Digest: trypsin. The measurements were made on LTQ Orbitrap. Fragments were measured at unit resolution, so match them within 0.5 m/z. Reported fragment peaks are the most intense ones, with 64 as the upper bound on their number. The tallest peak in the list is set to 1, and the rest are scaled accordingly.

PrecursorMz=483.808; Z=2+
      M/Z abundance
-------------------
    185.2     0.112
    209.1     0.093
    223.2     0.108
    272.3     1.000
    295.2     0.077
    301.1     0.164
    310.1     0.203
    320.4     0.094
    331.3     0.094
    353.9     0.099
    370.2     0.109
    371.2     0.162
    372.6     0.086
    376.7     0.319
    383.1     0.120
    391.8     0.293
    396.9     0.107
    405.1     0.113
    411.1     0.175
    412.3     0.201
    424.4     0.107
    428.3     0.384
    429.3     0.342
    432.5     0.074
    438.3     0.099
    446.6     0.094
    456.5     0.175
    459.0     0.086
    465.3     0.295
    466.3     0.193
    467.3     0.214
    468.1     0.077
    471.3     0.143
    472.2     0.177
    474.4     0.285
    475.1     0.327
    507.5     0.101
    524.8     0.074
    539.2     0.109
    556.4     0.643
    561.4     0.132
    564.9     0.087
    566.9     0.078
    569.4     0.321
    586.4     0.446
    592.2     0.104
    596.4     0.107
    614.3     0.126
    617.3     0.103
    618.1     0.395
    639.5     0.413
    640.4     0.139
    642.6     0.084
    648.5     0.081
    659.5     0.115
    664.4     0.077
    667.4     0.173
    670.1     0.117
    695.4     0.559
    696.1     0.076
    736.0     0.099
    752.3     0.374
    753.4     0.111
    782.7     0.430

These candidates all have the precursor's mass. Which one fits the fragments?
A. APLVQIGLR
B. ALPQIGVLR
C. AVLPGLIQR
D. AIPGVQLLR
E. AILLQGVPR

Option E. b and y ions matched in the spectrum: 1 for A, 3 for B, 3 for C, 4 for D and 11 for E.

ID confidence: almost certain
Explained peaks: [(185.2, "b2"), (272.3, "y2"), (371.2, "y3"), (428.3, "y4"), (475.1, "p-18^2"), (556.4, "y5"), (596.4, "b6"), (695.4, "b7"), (782.7, "y7")]